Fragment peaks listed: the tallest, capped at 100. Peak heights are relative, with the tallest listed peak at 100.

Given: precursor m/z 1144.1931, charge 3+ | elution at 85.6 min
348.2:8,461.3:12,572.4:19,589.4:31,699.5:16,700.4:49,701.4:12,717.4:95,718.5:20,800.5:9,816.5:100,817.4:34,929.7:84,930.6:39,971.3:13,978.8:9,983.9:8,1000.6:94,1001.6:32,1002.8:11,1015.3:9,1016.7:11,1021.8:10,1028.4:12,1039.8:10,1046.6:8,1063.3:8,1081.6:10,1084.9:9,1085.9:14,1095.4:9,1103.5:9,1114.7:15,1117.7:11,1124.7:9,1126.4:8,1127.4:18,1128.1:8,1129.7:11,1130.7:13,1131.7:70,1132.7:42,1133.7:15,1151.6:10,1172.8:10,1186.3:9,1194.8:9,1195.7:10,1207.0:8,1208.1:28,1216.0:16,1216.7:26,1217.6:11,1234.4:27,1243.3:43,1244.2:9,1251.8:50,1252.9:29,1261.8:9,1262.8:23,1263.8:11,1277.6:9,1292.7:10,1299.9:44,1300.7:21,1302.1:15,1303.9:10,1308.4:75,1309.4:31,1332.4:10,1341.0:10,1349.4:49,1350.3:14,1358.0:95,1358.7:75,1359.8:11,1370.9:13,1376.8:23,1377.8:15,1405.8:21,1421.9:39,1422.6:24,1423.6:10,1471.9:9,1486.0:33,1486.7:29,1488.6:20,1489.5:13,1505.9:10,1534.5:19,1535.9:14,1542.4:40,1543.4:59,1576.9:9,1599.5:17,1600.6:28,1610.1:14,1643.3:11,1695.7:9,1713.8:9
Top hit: NVEIPHYYLFEEC(+57.02)C(+57.02)AENMMALVQQLNSK (0.99)
Monoisotopic mass: 3429.5502 Da | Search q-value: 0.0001 | Source protein: Dihydrolipoamide acetyltransferase component of pyruvate dehydrogenase complex (Tb10.6k15.3080, Q38AK7) | Organism: Trypanosoma brucei | Measured neutral mass: 3429.557 Da | Residues whose order the peaks leave open: N1-Y8, F10-E11, E12-C14, S27-K28
Interpreted peaks: 816.5 = y7, 717.4 = y6, 1358.0 = b22²⁺, 1000.6 = y9, 929.7 = y8, 1308.4 = b21²⁺, 1131.7 = y10, 1251.8 = b20²⁺, 700.4 = y6-NH3, 1132.7 = y10 isotope, 1542.4 = b25²⁺, 930.6 = y8 isotope, 1421.9 = b23²⁺, 817.4 = y7 isotope, 1486.0 = b24²⁺, 1001.6 = y9 isotope, 589.4 = y5, 1208.1 = y20²⁺, 1262.8 = y11, 1376.8 = y12, 1405.8 = b11, 718.5 = y6 isotope, 572.4 = y5-NH3, 1599.5 = b26²⁺, 1216.0 = b19²⁺, 1114.7 = y10-NH3, 1377.8 = y12 isotope, 461.3 = y4, 701.4 = y6-NH3 isotope, 1016.7 = b8, 1129.7 = b9, 1263.8 = y11 isotope, 1505.9 = y13, 1151.6 = y19²⁺, 1084.9 = b17²⁺, 1576.9 = y14, 1207.0 = b19-H2O²⁺, 348.2 = y3

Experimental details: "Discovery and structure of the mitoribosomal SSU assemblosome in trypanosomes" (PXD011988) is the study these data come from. Source organism: Trypanosoma brucei brucei TREU927. Sample details: strain: TREU927; material: affinity-purified mitoribosomal small subunit assembly intermediate. Cleaved with trypsin. Spectra from LTQ Orbitrap Elite. Low-resolution MS/MS; allow 0.5 m/z on fragment masses.